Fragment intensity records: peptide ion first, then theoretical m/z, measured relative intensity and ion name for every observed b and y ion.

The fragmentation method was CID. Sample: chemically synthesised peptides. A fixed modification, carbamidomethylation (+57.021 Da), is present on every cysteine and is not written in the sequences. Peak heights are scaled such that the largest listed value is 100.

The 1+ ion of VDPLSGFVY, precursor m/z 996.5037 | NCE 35
- ion 512.271: 2 <b5+>
- ion 569.293: 3 <b6+>
- ion 572.271: 3 <y5+>
- ion 716.361: 45 <b7+>
- ion 782.408: 25 <y7+>
- ion 815.430: 100 <b8+>

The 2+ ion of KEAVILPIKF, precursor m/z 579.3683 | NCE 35
- ion 258.145: 7 <b2+>
- ion 294.181: 20 <y2+>
- ion 329.182: 2 <b3+>
- ion 376.239: 2 <b7++>
- ion 407.265: 1 <y3+>
- ion 428.250: 10 <b4+>
- ion 496.829: 2 <b9++>
- ion 504.318: 40 <y4+>
- ion 541.334: 27 <b5+>
- ion 617.402: 23 <y5+>
- ion 654.419: 48 <b6+>
- ion 730.486: 17 <y6+>
- ion 751.471: 4 <b7+>
- ion 829.555: 7 <y7+>
- ion 864.555: 100 <b8+>
- ion 900.592: 22 <y8+>
- ion 992.650: 7 <b9+>
- ion 1029.634: 33 <y9+>

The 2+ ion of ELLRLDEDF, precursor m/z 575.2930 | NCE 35
- ion 166.086: 14 <y1+>
- ion 243.134: 11 <b2+>
- ion 281.113: 52 <y2+>
- ion 356.218: 7 <b3+>
- ion 410.156: 20 <y3+>
- ion 435.240: 5 <b7++>
- ion 454.230: 18 <y7++>
- ion 492.753: 20 <b8++>
- ion 510.772: 52 <y8++>
- ion 512.319: 18 <b4+>
- ion 525.183: 100 <y4+>
- ion 625.403: 16 <b5+>
- ion 638.267: 27 <y5+>
- ion 740.430: 32 <b6+>
- ion 794.368: 36 <y6+>
- ion 869.473: 43 <b7+>
- ion 907.452: 25 <y7+>
- ion 984.500: 55 <b8+>

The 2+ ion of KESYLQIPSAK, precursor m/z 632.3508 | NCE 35
- ion 218.150: 5 <y2+>
- ion 258.145: 14 <b2+>
- ion 305.182: 6 <y3+>
- ion 311.166: 1 <b5++>
- ion 345.177: 4 <b3+>
- ion 375.195: 2 <b6++>
- ion 378.734: 1 <y7++>
- ion 402.235: 100 <y4+>
- ion 431.737: 2 <b7++>
- ion 460.266: 2 <y8++>
- ion 480.263: 4 <b8++>
- ion 503.782: 5 <y9++>
- ion 508.240: 8 <b4+>
- ion 515.319: 29 <y5+>
- ion 523.779: 3 <b9++>
- ion 559.298: 26 <b10++>
- ion 568.303: 11 <y10++>
- ion 621.324: 28 <b5+>
- ion 643.377: 18 <y6+>
- ion 749.383: 22 <b6+>
- ion 756.461: 36 <y7+>
- ion 862.467: 86 <b7+>
- ion 919.525: 19 <y8+>
- ion 959.520: 4 <b8+>
- ion 1006.557: 88 <y9+>
- ion 1046.552: 9 <b9+>
- ion 1117.589: 36 <b10+>
- ion 1135.599: 78 <y10+>

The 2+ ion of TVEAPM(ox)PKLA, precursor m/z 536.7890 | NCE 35
- ion 201.123: 26 <b2+>
- ion 203.139: 2 <y2+>
- ion 330.166: 12 <b3+>
- ion 331.234: 2 <y3+>
- ion 336.691: 7 <y6++>
- ion 372.210: 1 <y7++>
- ion 401.203: 20 <b4+>
- ion 428.287: 36 <y4+>
- ion 435.723: 6 <b8++>
- ion 436.731: 18 <y8++>
- ion 486.265: 5 <y9++>
- ion 492.265: 48 <b9++>
- ion 498.256: 5 <b5+>
- ion 575.322: 1 <y5+>
- ion 645.291: 22 <b6+>
- ion 672.375: 48 <y6+>
- ion 743.412: 22 <y7+>
- ion 870.439: 7 <b8+>
- ion 872.455: 100 <y8+>

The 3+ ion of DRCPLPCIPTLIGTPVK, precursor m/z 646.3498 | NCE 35
- ion 307.697: 3 <y6++>
- ion 321.655: 2 <b5++>
- ion 343.234: 5 <y3+>
- ion 414.763: 4 <y8++>
- ion 432.166: 2 <b3+>
- ion 444.282: 9 <y4+>
- ion 450.197: 8 <b7++>
- ion 463.289: 40 <y9++>
- ion 501.303: 14 <y5+>
- ion 506.739: 100 <b8++>
- ion 519.832: 4 <y10++>
- ion 555.265: 4 <b9++>
- ion 605.789: 4 <b10++>
- ion 614.387: 21 <y6+>
- ion 642.303: 1 <b5+>
- ion 662.331: 7 <b11++>
- ion 704.915: 1 <y13++>
- ion 718.873: 25 <b12++>
- ion 727.471: 4 <y7+>
- ion 747.384: 19 <b13++>
- ion 753.442: 2 <y14++>
- ion 797.908: 11 <b14++>
- ion 828.519: 2 <y8+>
- ion 833.457: 2 <y15++>
- ion 895.968: 6 <b16++>
- ion 899.386: 4 <b7+>
- ion 925.572: 57 <y9+>
- ion 1012.470: 29 <b8+>
- ion 1038.656: 3 <y10+>
- ion 1295.739: 3 <y12+>